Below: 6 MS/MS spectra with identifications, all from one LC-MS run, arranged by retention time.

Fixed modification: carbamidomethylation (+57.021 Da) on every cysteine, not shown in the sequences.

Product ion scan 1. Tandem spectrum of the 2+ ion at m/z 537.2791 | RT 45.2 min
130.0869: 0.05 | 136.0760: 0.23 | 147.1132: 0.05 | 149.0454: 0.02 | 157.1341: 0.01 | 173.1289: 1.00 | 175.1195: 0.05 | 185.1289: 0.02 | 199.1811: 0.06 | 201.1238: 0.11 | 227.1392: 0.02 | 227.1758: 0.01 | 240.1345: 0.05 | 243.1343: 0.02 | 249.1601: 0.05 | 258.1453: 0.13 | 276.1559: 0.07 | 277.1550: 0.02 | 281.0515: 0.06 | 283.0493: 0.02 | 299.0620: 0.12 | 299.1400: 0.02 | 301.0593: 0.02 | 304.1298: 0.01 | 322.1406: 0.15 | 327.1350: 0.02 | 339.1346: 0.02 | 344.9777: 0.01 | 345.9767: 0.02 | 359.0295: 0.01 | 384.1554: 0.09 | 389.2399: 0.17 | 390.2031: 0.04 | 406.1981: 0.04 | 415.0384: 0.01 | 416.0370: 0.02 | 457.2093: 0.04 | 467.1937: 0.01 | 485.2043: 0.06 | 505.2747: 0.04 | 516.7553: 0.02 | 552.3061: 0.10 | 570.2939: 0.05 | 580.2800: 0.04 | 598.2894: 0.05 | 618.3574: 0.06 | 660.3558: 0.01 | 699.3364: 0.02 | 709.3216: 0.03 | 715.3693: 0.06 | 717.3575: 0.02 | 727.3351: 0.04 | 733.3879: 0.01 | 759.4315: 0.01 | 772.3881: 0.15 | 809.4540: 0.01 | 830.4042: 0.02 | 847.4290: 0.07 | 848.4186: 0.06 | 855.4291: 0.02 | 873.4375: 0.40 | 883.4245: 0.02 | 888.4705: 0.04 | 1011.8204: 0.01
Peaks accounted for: 173.13 a2; 873.44 y7; 136.08 imm Y; 389.24 y3; 772.39 y6; 322.14 internal TGY; 258.15 y2-H2O; 201.12 b2; 552.31 y4; 384.16 internal GYY; 276.16 y2; 485.20 internal TGYY; 715.37 y5; 147.11 y1; 130.09 y1-NH3; 249.16 internal YL-CO; 406.20 internal YLE; 277.16 internal YL; 855.43 y7-H2O; 327.14 internal YY; 243.13 internal LE; 299.14 internal YY-CO; 304.13 internal TGY-H2O
Best hit: SITGYYLEK
Confidence: very high

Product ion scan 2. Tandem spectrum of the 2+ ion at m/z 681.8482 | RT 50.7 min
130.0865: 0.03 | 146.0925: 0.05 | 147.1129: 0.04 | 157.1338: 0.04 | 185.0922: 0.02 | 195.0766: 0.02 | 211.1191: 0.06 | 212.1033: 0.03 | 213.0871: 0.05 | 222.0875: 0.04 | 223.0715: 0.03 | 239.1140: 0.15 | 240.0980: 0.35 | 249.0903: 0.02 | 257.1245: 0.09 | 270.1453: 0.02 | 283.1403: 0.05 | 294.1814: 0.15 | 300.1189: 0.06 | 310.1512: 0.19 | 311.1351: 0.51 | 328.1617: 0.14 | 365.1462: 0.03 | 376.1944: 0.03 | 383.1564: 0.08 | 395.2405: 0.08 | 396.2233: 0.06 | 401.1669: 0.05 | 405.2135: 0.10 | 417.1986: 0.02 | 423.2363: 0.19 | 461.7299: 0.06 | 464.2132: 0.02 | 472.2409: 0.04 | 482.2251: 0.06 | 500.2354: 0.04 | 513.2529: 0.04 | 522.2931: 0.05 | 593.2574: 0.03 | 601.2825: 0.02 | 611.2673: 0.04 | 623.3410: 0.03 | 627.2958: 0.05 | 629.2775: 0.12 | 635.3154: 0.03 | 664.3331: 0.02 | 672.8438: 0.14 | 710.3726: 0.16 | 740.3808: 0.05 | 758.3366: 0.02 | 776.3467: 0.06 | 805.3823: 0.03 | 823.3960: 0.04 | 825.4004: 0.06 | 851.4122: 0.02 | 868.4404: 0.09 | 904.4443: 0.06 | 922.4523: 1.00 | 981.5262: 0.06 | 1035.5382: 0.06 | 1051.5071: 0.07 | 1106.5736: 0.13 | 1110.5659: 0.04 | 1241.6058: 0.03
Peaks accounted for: 922.45 y8; 311.14 b3-NH3; 240.10 b2-NH3; 310.15 b3-H2O; 423.24 b4-H2O; 710.37 y6; 239.11 b2-H2O; 294.18 y2; 672.84 precursor-H2O++; 328.16 b3; 1106.57 y10; 629.28 internal PDSTVE; 405.21 y3-H2O; 257.12 b2; 1051.51 b10-H2O; 825.40 y7; 461.73 y8++; 1035.54 y9; 300.12 internal PDS; 904.44 y8-H2O; 522.29 y4; 401.17 internal PDST; 213.09 internal PD; 147.11 y1; 500.24 internal PDSTV; 823.40 b8-H2O; 635.32 b6-H2O; 623.34 y5; 130.09 y1-NH3; 185.09 internal PD-CO; 417.20 internal STVE
Best hit: QQAIPDSTVEFK
Confidence: very high
Probable co-eluting peptide: MEGDLNEM[Oxidation]EIQLNHSNR [z=3] - 376.19 y3; 513.25 y4; 627.30 y5; 740.38 y6; 868.44 y7; 981.53 y8; 1110.57 y9

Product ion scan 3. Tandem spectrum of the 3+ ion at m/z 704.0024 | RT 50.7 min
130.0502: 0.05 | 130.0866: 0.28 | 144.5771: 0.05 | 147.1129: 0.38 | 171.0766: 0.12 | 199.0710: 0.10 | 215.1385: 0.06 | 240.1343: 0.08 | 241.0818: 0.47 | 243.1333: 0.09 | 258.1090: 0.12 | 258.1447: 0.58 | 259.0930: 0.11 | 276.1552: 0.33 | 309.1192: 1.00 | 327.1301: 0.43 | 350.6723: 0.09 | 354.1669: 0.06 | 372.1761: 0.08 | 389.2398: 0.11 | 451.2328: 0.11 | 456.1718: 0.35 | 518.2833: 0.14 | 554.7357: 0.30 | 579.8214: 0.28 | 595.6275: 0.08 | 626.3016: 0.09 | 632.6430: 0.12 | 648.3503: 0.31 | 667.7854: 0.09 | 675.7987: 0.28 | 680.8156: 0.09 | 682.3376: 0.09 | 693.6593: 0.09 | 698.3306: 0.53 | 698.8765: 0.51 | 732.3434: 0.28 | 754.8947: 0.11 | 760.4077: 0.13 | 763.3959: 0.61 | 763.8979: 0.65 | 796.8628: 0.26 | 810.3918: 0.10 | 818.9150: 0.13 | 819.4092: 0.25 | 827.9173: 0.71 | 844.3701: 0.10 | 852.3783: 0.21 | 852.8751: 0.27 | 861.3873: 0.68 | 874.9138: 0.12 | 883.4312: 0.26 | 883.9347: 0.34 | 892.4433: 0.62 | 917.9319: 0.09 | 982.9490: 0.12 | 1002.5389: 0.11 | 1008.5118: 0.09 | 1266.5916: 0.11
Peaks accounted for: 309.12 b3-H2O; 827.92 y13++; 861.39 b14++; 763.90 y12++ iso1; 892.44 y14++; 763.40 y12++; 258.14 y2-H2O; 698.33 precursor-NH3+++; 698.88 y11++; 241.08 internal EE-H2O; 327.13 b3; 147.11 y1; 456.17 b4; 883.93 y14-H2O++ iso1; 276.16 y2; 648.35 y10++; 554.74 b9++; 130.09 y1-NH3; 675.80 b11++; 579.82 y9++; 732.34 b12++; 852.88 b14-NH3++; 796.86 b13++; 883.43 y14-H2O++; 819.41 y13-NH3++; 852.38 b14-H2O++; 518.28 y4; 818.92 y13-H2O++; 760.41 y6; 171.08 a2; 258.11 internal QE; 259.09 internal EE; 389.24 y3; 1002.54 y8; 199.07 b2; 917.93 b15++; 243.13 internal LE; 372.18 internal EIE; 215.14 internal LE-CO; 354.17 internal EIE-H2O
Best hit: [Gln->pyro-Glu]-QSQEEETHRLEIEELEK
Confidence: very high

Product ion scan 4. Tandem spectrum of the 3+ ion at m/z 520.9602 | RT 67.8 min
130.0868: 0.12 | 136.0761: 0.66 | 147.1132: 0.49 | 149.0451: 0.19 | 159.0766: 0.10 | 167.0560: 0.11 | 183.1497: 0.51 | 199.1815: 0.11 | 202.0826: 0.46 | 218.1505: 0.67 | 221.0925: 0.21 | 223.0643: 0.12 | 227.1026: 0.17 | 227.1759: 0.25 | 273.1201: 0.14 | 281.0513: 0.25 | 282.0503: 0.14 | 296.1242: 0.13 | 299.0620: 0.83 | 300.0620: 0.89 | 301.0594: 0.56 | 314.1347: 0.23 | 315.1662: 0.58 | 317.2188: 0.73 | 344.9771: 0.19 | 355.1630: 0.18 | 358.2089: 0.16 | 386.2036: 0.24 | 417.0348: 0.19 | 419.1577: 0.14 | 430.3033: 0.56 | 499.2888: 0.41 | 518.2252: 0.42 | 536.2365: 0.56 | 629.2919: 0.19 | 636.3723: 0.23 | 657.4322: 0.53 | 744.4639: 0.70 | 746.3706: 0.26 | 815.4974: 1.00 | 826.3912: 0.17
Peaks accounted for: 815.50 y8; 317.22 y3; 744.46 y7; 218.15 y2; 136.08 imm Y; 315.17 internal SNI; 536.24 b5; 430.30 y4; 657.43 y6; 147.11 y1; 202.08 internal SN; 518.23 b5-H2O; 746.37 b7; 227.18 internal II; 386.20 internal LASN; 314.13 internal SEP; 221.09 b2; 227.10 internal EP; 273.12 internal ASN; 296.12 internal SEP-H2O; 130.09 y1-NH3; 199.18 internal II-CO; 159.08 internal AS
Best hit: YGVSEPLASNIIVAK
Confidence: very high

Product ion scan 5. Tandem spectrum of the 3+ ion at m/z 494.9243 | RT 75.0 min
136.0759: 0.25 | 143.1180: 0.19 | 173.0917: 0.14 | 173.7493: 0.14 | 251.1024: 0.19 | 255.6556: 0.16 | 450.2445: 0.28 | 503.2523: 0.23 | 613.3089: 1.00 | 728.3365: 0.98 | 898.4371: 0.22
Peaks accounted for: 613.31 y4; 728.34 y5; 450.24 y3; 136.08 imm Y; 898.44 y7; 173.09 b2
Best hit: ATGLIEGLDYQFR
Confidence: high

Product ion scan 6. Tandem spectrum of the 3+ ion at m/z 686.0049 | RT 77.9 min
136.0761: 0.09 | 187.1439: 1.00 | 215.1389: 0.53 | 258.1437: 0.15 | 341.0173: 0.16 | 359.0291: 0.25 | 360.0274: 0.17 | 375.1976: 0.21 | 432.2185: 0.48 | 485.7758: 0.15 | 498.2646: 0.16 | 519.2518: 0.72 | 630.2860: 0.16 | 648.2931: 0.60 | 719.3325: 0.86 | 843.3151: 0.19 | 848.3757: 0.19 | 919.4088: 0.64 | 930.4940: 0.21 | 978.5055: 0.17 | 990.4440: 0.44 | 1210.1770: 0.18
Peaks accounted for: 187.14 a2; 719.33 y9; 519.25 y7; 919.41 y11; 648.29 y8; 215.14 b2; 432.22 y6; 990.44 y12; 375.20 y5; 848.38 y10; 630.29 y8-H2O; 136.08 imm Y
Best hit: TLAYLFSGAAAAAEAESGGGGGK
Confidence: high

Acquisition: Sample from Mus musculus. The study examines homozygous knock-in mice carrying the myofibrillar myopathy-associated filamin C p.W2711X truncation to uncover mechanisms of sarcomeric lesion formation. Type I and type II fibers were laser-microdissected from soleus muscle of homozygous and wild-type mice and compared by label-free spectral-counting proteomics. Laser microdissection of type I and II soleus fiber sarcoplasm; formic acid lysis, reduction/alkylation, tryptic digestion; ~200 ng peptides on UltiMate 3000 nano LC coupled to Q Exactive, label-free DDA; Mascot search, spectral counting. Conditions of this sample: material: soleus muscle fiber sarcoplasm, laser-microdissected; extract: tryptic digest. Proteolysis was carried out with trypsin. The instrument in this experiment was Q Exactive.